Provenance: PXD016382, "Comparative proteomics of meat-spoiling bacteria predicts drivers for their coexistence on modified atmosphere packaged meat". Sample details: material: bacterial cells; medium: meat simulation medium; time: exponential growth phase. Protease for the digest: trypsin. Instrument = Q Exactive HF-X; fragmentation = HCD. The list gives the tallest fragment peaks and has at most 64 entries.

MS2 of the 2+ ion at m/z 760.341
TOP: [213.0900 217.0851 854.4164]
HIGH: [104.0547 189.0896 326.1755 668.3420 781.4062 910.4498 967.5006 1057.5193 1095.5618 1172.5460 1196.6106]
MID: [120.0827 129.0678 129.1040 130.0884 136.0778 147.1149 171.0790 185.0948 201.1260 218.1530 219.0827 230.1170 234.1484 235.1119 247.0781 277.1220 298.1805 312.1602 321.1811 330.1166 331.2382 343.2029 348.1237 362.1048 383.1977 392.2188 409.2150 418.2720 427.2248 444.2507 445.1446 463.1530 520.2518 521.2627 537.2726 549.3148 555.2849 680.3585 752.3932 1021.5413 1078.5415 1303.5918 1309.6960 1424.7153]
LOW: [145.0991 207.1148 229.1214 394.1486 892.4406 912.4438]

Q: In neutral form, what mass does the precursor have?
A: 1518.667 Da, the result of (m/z minus 1.00728) times 2.

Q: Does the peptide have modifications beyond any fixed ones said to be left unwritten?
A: No, nothing to report.

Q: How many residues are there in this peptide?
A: Residue count: 13.

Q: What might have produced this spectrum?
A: TDMDFETMMSLAK
Match confidence: very strong

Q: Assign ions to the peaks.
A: {"y1": 147.1149, "y2": 218.1530, "y3": 331.2382, "y4": 418.2720, "y5": 549.3148, "y6": 680.3585, "y7": 781.4062, "y8": 910.4498, "y9": 1057.5193, "y10": 1172.5460, "y11": 1303.5918, "b2": 217.0851, "b3": 348.1237, "b4": 463.1530, "y1-H2O": 129.1040, "y1-NH3": 130.0884, "y2-NH3": 201.1260, "y8-H2O": 892.4406, "b3-H2O": 330.1166, "b4-H2O": 445.1446, "a2": 189.0896, "internal DMD": 362.1048, "internal MDF": 394.1486, "imm M": 104.0547, "imm F": 120.0827}

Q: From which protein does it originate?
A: LytR family transcriptional regulator (CNY62_07020, A0A1D2LB03, Brochothrix thermosphacta), residues 268 to 280; it is shared, with other genes numbering 1.